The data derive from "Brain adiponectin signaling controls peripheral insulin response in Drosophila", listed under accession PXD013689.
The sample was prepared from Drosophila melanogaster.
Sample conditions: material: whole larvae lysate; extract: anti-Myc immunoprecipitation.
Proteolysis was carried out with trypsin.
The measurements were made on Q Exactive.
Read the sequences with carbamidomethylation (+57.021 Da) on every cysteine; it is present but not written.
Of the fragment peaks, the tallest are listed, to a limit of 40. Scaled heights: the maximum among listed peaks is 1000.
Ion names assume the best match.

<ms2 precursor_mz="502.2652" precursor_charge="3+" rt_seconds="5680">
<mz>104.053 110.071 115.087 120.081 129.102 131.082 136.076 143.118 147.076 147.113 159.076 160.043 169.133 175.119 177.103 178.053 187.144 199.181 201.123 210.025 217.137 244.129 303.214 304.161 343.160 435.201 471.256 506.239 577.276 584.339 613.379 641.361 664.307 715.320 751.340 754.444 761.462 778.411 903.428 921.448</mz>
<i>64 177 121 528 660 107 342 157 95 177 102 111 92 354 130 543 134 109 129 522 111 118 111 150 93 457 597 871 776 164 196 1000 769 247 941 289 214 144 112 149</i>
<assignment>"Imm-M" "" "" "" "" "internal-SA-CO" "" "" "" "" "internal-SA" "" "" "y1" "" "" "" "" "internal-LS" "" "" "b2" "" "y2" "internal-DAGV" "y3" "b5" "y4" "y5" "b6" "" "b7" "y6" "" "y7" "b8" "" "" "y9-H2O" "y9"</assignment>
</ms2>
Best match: KDAGVLGLSSAAMER (confidence 99%)
Elemental formula: C62H109N19O22S
Error: +1.5 ppm
Explained intensity: 60%
Backbone bonds with an ion: 11 of 14
Measured neutral mass: 1503.774 Da